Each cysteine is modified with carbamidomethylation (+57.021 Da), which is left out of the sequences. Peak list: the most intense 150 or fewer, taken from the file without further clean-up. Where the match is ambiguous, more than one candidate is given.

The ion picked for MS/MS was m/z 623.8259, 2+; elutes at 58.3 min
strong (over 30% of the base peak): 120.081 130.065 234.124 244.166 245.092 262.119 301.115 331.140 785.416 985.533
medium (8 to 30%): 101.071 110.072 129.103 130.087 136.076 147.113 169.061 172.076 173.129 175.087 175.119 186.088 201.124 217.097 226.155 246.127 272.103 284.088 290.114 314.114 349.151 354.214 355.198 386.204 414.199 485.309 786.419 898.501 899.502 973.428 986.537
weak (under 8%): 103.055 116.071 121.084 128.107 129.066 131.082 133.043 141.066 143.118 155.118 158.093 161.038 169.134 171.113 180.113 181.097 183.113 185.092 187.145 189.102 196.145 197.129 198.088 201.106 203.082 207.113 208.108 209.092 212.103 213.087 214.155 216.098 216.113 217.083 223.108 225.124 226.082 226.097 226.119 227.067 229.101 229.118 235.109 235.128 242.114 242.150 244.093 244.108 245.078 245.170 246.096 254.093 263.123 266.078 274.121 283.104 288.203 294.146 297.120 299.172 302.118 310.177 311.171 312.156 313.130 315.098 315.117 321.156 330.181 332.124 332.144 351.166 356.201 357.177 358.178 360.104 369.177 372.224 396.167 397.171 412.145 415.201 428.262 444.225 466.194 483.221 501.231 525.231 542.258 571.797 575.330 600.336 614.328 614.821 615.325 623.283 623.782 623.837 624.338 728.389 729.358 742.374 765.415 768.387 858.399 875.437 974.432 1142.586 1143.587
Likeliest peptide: NFSIGQDIQPK
ID confidence: high, 99%
PTMs: none | Molecular formula: C55H87N15O18 | Precursor error: +1.5 ppm | Intensity explained: 68% | Cleavages seen: 9 of 10 | Measured neutral mass: 1245.637 Da | Stretches of unproven order: N1-F2
Peak assignments:
imm. Q	101.071
imm. F	120.081
imm. F iso1	121.084
y1-H2O	129.103
y1-NH3	130.087
internal IG-CO	143.118
y1	147.113
internal GQ-CO	158.093
internal IG	171.113
internal SI-CO	173.129
internal SI-H2O	183.113
internal GQ	186.088
internal SI	201.124
internal FS-CO	207.113
internal IQ-CO	214.155
internal QD-CO	216.098
internal FS-H2O	217.097
internal QP	226.119
y2-H2O	226.155
internal DI	229.118
a2	234.124
internal FS	235.109
a2 iso1	235.128
internal IQ	242.150
internal QD	244.093
b2-H2O	244.108
y2	244.166
b2-NH3	245.092
y2 iso1	245.170
b2-NH3 iso1	246.096
b2	262.119
b2 iso1	263.123
internal IGQ	299.172
internal GQD	301.115
internal GQD iso1	302.118
a3	321.156
b3-H2O	331.140
b3-NH3	332.124
b3-H2O iso1	332.144
b3	349.151
y3-H2O	354.214
y3-NH3	355.198
y3-NH3 iso1	356.201
internal QDI	357.177
internal QDI iso1	358.178
y3	372.224
internal SIGQ	386.204
internal IGQD	414.199
internal IGQD iso1	415.201
b4-H2O	444.225
y4	485.309
y5	600.336
precursor-H2O++	614.821
precursor-H2O++ iso1	615.325
y6	728.389
y7-NH3	768.387
y7	785.416
y7 iso1	786.419
b8-NH3	858.399
y8	898.501
y8 iso1	899.502
y9	985.533
y9 iso1	986.537

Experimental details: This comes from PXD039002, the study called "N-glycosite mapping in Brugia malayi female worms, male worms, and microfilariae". Sample origin: Brugia malayi. Conditions of this sample: material: microfilariae; time: microfilariae; treatment: PNGase F deglycosylation in 18O water; extract: total tryptic peptides (no enrichment). Proteolysis was carried out with trypsin. Peptides were fragmented with HCD and the spectra were recorded on Q Exactive.